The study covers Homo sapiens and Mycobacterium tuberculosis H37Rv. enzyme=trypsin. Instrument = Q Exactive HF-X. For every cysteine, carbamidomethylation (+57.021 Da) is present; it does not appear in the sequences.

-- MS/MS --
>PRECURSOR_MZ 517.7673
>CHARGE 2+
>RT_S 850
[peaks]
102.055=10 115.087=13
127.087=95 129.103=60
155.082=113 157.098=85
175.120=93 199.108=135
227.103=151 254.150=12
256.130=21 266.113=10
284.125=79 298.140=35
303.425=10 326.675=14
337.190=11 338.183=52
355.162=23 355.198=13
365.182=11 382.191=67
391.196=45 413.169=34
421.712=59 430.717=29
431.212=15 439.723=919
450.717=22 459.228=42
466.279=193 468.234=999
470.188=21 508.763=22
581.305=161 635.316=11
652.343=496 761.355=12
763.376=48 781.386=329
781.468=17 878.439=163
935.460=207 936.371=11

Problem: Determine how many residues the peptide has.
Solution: Peptide length = 9 residues.

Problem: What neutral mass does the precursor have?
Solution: 1033.520 Da, obtained as 2 × (m/z − 1.00728).

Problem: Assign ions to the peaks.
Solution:
| m/z | ion |
|---|---|
| 102.055 | immonium E |
| 127.087 | int. GP-CO |
| 129.103 | a2+ |
| 155.082 | int. GP |
| 157.098 | b2+ |
| 175.120 | y1+ |
| 199.108 | int. PE-CO |
| 227.103 | int. PE |
| 254.150 | b3+ |
| 266.113 | int. GPE-H2O |
| 284.125 | int. GPE |
| 298.140 | int. PEA |
| 326.675 | y5++ |
| 338.183 | y2+ |
| 355.162 | int. GPEA |
| 365.182 | b4-H2O+ |
| 382.191 | y6-H2O++ |
| 391.196 | y6++ |
| 413.169 | int. PEAD |
| 430.717 | b8++ |
| 431.212 | y7-NH3++ |
| 439.723 | y7++ |
| 459.228 | y8-H2O++ |
| 466.279 | y3+ |
| 468.234 | y8++ |
| 508.763 | precursor-H2O++ |
| 581.305 | y4+ |
| 635.316 | y5-NH3+ |
| 652.343 | y5+ |
| 763.376 | y6-H2O+ |
| 781.386 | y6+ |
| 878.439 | y7+ |
| 935.460 | y8+ |

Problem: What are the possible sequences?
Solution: VGPEADKYR
Confidence: 99%

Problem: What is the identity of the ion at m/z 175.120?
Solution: You are looking at y1+ at m/z 175.120, which corresponds to the last residue (R), charge 1+.

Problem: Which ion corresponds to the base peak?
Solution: The peak at m/z 468.234 comes from y8++, that is, the last 8 residues (GPEADKYR), charge 2+.

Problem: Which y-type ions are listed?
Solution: y1, y2, y3, y4, y5, y6, y7 and y8.